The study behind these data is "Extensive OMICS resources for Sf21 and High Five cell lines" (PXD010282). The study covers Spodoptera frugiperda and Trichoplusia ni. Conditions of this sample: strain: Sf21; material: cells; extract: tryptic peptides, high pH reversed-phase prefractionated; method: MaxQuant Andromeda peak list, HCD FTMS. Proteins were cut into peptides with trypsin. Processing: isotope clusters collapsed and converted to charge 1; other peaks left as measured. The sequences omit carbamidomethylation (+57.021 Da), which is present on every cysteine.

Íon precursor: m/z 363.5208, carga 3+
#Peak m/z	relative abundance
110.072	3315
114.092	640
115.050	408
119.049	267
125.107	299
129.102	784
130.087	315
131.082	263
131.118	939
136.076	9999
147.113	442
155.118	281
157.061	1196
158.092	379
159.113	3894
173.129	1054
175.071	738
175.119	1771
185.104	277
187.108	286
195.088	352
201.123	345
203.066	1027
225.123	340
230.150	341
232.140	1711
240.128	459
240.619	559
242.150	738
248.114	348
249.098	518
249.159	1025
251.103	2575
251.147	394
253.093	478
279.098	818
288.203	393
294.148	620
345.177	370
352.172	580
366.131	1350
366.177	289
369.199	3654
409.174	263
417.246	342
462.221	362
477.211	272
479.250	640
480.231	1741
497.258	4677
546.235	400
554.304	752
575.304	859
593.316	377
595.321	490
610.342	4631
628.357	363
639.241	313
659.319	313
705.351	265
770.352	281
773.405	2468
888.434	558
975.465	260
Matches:
#1 LSDYLQHGR	0.99
Backbone bonds with an ion: 8 of 8 | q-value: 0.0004 | Residues the ladder does not order: none
Fragment annotation:
ion	m/z
y1	175.119
y2	232.140
y3	369.199
y3²⁺	185.104
y4	497.258
y5	610.342
y6	773.405
y7	888.434
y8	975.465
b2	201.123
y1-NH3	158.092
y3-NH3	352.172
y4-H2O	479.250
y4-NH3	480.231
y4-NH3²⁺	240.619
y5-NH3	593.316
a2	173.129
SD-CO internal	175.071
HG internal	195.088
SD internal	203.066
LQ internal	242.150
DY-CO internal	251.103
DY internal	279.098
SDY internal	366.131
H immonium	110.072
Y immonium	136.076